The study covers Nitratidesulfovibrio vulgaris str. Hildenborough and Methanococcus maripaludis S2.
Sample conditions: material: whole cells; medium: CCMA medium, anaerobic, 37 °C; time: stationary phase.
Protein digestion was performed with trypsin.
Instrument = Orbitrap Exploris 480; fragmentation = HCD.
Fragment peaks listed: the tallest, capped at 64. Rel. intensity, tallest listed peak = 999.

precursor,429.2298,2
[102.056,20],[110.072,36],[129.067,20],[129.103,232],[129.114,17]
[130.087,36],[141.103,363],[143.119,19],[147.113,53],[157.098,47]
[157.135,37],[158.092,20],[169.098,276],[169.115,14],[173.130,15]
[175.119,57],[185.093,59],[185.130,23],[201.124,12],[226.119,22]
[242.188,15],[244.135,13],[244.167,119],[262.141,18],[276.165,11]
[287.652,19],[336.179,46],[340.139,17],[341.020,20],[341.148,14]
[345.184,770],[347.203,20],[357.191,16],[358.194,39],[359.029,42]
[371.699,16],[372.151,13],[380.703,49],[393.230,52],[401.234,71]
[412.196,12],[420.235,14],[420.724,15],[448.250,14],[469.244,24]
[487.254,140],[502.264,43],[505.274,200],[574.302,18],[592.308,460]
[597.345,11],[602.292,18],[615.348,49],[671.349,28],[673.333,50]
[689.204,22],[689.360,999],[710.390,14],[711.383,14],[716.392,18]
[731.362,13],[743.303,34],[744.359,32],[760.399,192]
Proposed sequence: PAPSGTATR
Confidence: very strong
Modifications: none
Elemental formula: C35H60N12O13
Cleavages seen: 8 of 8
From protein: Uncharacterized protein (DVU_1598, Q72BN7)
Neutral mass: 856.445 Da
Explained peaks:
y1: 175.119
y2: 276.165
y3: 347.203
y4: 448.250
y5: 505.274
y6: 592.308
y7: 689.360
y7^2+: 345.184
y8: 760.399
y8^2+: 380.703
b2: 169.098
y1-17: 158.092
y5-18^2+: 244.135
y6-18: 574.302
y6-18^2+: 287.652
y7-18: 671.349
y7-18^2+: 336.179
y8-18^2+: 371.699
a2: 141.103
internal PS-28: 157.098
internal PS: 185.093
immonium R: 129.114